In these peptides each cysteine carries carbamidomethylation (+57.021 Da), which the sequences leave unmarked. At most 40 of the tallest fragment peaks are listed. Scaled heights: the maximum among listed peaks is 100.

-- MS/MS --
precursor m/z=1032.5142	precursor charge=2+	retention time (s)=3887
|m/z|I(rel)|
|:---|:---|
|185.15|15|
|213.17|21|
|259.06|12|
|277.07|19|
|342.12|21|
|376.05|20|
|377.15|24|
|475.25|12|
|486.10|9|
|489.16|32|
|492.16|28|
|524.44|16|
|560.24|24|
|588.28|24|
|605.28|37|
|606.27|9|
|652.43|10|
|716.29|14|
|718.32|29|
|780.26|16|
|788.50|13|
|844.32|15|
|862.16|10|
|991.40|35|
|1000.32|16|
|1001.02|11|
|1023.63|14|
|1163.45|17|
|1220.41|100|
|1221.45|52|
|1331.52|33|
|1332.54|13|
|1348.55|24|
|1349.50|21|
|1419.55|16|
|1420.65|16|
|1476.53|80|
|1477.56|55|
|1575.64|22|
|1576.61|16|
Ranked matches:
#1 LVEM[+15.9949]VGAQGGDSSVILDTEK 99%
Formula: C86H146N22O34S; Precursor mass error: +2.2 ppm; Matched intensity: 88%; Cleavages seen: 13 of 19; Source protein: Pyrimidine-nucleoside phosphorylase (pyn, D6GQN5); Taxon: Filifactor alocis; Residues the ladder does not order: L1-V2, G10-D11, S12-V14, T18-K20
What each peak is:
185.15  a2
213.17  b2
259.06  y2-NH3
342.12  b3
377.15  y3
475.25  y4-NH3
489.16  b4
492.16  y4
560.24  a5
588.28  b5
605.28  y5
606.27  y5 isotope
716.29  b7
718.32  y6
788.50  y16^2+
844.32  b8
862.16  y17^2+
991.40  y9
1023.63  precursor-H2O^2+
1163.45  y11
1220.41  y12
1221.45  y12 isotope
1331.52  y13-NH3
1332.54  y13-NH3 isotope
1348.55  y13
1349.50  y13 isotope
1419.55  y14
1420.65  y14 isotope
1476.53  y15
1477.56  y15 isotope
1575.64  y16
1576.61  y16 isotope

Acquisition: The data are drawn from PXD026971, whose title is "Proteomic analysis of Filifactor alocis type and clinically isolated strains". Organism: Filifactor alocis. Experimental condition: material: cells; medium: fastidious anaerobe agar; time: 3 days; extract: tryptic digest (PreOmics iST). Peptides were generated by digestion with trypsin. The measurements used Orbitrap Fusion as the mass spectrometer and HCD for fragmentation. Fragment tolerance: 0.5 m/z.